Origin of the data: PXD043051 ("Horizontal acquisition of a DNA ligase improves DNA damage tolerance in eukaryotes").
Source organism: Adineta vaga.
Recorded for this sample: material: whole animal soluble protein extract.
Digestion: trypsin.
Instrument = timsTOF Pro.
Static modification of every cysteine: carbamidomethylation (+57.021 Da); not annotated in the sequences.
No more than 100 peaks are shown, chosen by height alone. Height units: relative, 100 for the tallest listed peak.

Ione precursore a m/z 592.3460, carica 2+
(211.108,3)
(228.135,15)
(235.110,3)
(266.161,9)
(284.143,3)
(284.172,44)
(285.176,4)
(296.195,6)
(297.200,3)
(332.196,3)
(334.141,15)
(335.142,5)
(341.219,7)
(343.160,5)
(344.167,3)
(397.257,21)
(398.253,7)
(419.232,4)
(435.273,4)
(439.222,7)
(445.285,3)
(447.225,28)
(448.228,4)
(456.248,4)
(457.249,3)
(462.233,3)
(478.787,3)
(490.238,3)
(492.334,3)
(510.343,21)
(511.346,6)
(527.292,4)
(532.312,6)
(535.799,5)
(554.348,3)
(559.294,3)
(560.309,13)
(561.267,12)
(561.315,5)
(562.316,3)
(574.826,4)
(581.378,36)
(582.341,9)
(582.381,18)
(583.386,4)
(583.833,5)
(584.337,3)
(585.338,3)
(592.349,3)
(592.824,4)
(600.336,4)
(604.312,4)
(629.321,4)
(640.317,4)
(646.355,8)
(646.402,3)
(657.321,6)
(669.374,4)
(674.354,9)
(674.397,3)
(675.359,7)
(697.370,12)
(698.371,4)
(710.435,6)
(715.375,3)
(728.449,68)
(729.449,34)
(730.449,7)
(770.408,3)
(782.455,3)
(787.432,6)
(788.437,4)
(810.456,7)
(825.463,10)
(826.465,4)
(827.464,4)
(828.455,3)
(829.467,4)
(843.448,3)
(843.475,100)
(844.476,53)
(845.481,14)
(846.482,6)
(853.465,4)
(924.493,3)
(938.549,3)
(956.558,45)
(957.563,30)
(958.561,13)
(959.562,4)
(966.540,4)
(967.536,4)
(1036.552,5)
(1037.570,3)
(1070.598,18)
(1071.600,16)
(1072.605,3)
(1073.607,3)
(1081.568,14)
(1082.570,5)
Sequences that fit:
1) LNIDFALIHK (99%)
Modified residues: none; Monoisotopic mass: 1182.6761 Da; Matched intensity: 79%; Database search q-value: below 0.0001; Neutral mass: 1182.677 Da; Residues whose order the peaks leave open: none
Explained peaks:
y2	284.172
y3	397.257
y4	510.343
y5	581.378
y6	728.449
y7	843.475
y8	956.558
y8²⁺	478.787
y9	1070.598
y9²⁺	535.799
b2	228.135
b3	341.219
b4	456.248
b6	674.354
b7	787.432
b9	1037.570
y2-H2O	266.161
y4-H2O	492.334
y7-H2O	825.463
y8-H2O	938.549
y9-NH3²⁺	527.292
b2-NH3	211.108
b4-NH3	439.222
b6-NH3	657.321
b7-NH3	770.408
a6	646.355
p-NH3²⁺	583.833
p²⁺	592.349
FAL internal	332.196
DFA internal	334.141
NID internal	343.160
ALIH internal	435.273
FALI internal	445.285
IDFA internal	447.225
y2 iso1	285.176
DFA internal iso1	335.142
IDFA internal iso1	448.228
y4 iso1	511.346
y5 iso1	582.381
y5 iso2	583.386
p-NH3²⁺ iso1	584.337
b6 iso1	675.359
y6 iso1	729.449
y6 iso2	730.449
b7 iso1	788.437
y7-H2O iso1	826.465
y7-H2O iso2	827.464
y7 iso1	844.476
y7 iso2	845.481
y7 iso3	846.482
y8 iso1	957.563
y8 iso2	958.561
y8 iso3	959.562
y9 iso1	1071.600
y9 iso2	1072.605
y9 iso3	1073.607